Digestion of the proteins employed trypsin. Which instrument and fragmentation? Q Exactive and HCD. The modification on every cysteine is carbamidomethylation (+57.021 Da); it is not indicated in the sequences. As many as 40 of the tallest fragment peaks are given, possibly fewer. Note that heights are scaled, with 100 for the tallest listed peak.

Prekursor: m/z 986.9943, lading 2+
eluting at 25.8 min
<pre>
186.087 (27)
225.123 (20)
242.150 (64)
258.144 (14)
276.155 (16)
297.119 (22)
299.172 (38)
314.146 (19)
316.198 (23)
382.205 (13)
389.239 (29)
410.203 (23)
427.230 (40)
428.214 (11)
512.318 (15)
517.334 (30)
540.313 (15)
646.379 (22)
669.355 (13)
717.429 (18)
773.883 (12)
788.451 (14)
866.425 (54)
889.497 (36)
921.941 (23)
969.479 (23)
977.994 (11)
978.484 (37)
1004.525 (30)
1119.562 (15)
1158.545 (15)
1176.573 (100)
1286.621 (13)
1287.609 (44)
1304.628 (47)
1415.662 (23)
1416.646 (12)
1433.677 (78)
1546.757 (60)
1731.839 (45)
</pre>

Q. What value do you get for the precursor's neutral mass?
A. 1971.974 Da, which is the difference m/z − 1.00728 multiplied by 2.

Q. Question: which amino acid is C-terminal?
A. Lysine, K.

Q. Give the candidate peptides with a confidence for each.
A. LQGQLEQGDDTAAEKLEK
Reliability: near certain, 99%

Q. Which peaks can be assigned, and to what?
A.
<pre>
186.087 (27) internal-QG
225.123 (20) b_2-NH3
242.150 (64) b_2
258.144 (14) y_2-H2O
276.155 (16) y_2
297.119 (22) ?
299.172 (38) b_3
314.146 (19) internal-QGQ
316.198 (23) ?
382.205 (13) ?
389.239 (29) y_3
410.203 (23) b_4-NH3
427.230 (40) b_4
428.214 (11) internal-GQLE
512.318 (15) a_5
517.334 (30) y_4
540.313 (15) b_5
646.379 (22) y_5
669.355 (13) b_6
717.429 (18) ?
773.883 (12) y_14^2
788.451 (14) y_7
866.425 (54) y_16^2
889.497 (36) y_8
921.941 (23) y_17-NH3^2
969.479 (23) ?
977.994 (11) precursor-H2O^2
978.484 (37) precursor-NH3^2
1004.525 (30) y_9
1119.562 (15) y_10
1158.545 (15) ?
1176.573 (100) y_11
1286.621 (13) y_12-H2O
1287.609 (44) y_12-NH3
1304.628 (47) y_12
1415.662 (23) y_13-H2O
1416.646 (12) y_13-NH3
1433.677 (78) y_13
1546.757 (60) y_14
1731.839 (45) y_16
</pre>

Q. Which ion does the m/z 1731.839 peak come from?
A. The m/z 1731.839 peak is y_16, meaning the last 16 residues (GQLEQGDDTAAEKLEK), charge 1+.

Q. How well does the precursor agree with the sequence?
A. The calculated m/z comes out at 986.9947, for an error of -0.4 ppm.

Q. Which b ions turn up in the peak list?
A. b2, b3, b4, b5 and b6.

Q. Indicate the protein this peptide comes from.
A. ATP-binding cassette sub-family F member 1 (Abcf1, Q6P542), residues 389 to 406.